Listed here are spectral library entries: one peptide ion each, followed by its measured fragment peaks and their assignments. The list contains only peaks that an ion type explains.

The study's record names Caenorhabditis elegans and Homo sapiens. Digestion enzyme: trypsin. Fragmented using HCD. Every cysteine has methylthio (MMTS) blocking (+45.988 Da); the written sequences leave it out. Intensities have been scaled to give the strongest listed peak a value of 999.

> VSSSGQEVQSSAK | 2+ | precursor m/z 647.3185
117.066 39 internal SG-CO
129.102 283 y1-H2O+
130.087 131 y1-NH3+
145.061 135 internal SG
147.076 472 internal SS-CO
147.113 295 y1+
157.061 280 internal SS-H2O
159.113 773 a2+
169.097 358 b2-H2O+
175.072 360 internal SS
186.087 188 internal GQ
187.108 813 b2+
211.108 127 internal EV-H2O
218.150 193 y2+
228.134 127 internal VQ
229.118 43 internal EV
255.108 41 internal SGQ-H2O
256.129 386 b3-H2O+
258.109 64 internal QE
273.119 140 internal SGQ
305.181 186 y3+
315.130 71 internal GQE
343.161 57 b4-H2O+
357.176 63 internal QEV
392.214 715 y4+
402.163 49 internal SGQE
414.198 51 internal GQEV
429.720 135 y8-H2O++
438.725 46 y8++
467.236 55 y9++
503.247 192 y5-NH3+
520.273 758 y5+
528.240 43 b6-H2O+
546.250 51 b6+
619.341 715 y6+
675.295 52 b7+
730.371 143 y7-H2O+
748.384 999 y7+
859.411 239 y8-NH3+
876.440 362 y8+
916.437 160 y9-NH3+
933.463 858 y9+
1002.488 63 y10-H2O+
1020.495 604 y10+
1089.519 57 y11-H2O+
1107.527 860 y11+
1176.545 47 y12-H2O+
1194.558 569 y12+
Conf.: 99%